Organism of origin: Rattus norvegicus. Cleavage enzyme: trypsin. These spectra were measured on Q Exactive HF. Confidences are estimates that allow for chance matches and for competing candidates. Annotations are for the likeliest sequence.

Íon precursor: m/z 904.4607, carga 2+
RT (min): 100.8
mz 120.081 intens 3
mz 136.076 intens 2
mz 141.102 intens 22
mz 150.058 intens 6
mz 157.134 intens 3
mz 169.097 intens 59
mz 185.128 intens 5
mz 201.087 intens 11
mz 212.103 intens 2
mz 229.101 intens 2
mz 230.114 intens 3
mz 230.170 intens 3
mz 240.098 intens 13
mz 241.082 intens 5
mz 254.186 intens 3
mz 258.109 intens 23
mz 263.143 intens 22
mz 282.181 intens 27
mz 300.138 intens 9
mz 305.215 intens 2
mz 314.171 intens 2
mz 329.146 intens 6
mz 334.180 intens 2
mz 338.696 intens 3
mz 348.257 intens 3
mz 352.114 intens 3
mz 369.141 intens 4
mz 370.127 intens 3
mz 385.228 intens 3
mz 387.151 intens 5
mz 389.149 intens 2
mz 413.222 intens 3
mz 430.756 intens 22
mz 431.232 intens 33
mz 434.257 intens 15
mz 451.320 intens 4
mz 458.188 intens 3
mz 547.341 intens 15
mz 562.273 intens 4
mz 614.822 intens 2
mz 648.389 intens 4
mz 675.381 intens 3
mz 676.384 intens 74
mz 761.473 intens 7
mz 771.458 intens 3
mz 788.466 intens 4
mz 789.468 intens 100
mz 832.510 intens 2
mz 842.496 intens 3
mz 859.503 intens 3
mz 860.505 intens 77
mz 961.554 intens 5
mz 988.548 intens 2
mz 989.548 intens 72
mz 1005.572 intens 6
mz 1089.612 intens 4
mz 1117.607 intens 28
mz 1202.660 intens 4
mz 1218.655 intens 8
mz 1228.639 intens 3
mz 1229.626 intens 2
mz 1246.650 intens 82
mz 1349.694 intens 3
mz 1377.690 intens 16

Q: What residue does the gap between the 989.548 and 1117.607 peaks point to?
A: The distance between the peaks is 128.059, which fits the residue mass of glutamine (Q), 128.059.

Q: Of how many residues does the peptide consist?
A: Number of residues: 13.

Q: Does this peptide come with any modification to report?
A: Yes, the following: a TMTpro tag on the N-terminus.

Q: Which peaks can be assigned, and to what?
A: y1 150.058, y2 263.143, y3 334.180, y4 431.232, y5 562.273, b1 434.257, b2 547.341, b3 676.384, b4 789.468, b5 860.505, b6 989.548, b7 1117.607, b8 1246.650, b9 1377.690, y4-H2O 413.222, b4-H2O 771.458, b5-H2O 842.496, b8-H2O 1228.639, b8-NH3 1229.626, a3 648.389, a4 761.473, a5 832.510, a6 961.554, a7 1089.612, a8 1218.655, a9 1349.694, int(PA-CO) 141.102, int(IA-CO) 157.134, int(PA) 169.097, int(IA) 185.128, int(AE) 201.087, int(MP) 229.101, int(EQ-CO) 230.114, int(EQ-H2O) 240.098, int(EQ) 258.109, int(PAL) 282.181, int(MPA) 300.138, int(EIA) 314.171, int(AEQ) 329.146, int(EQE-H2O) 369.141, int(EQE) 387.151, int(QEM) 389.149, int(AEQE) 458.188, tag ion 305.215

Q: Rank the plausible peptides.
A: {"(tmtpro)-EIEIAEQEMPALM": "99%"}

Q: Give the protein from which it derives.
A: Adenosylhomocysteinase-like 2 (Ahcyl2, A0A8I6ABA9), residues 238 to 250.

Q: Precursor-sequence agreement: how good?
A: A theoretical m/z of 904.4607 puts the error at 0.0 ppm.

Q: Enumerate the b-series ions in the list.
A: b1, b2, b3, b4, b5, b6, b7, b8 and b9.

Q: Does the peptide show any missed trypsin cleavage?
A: Count: 0.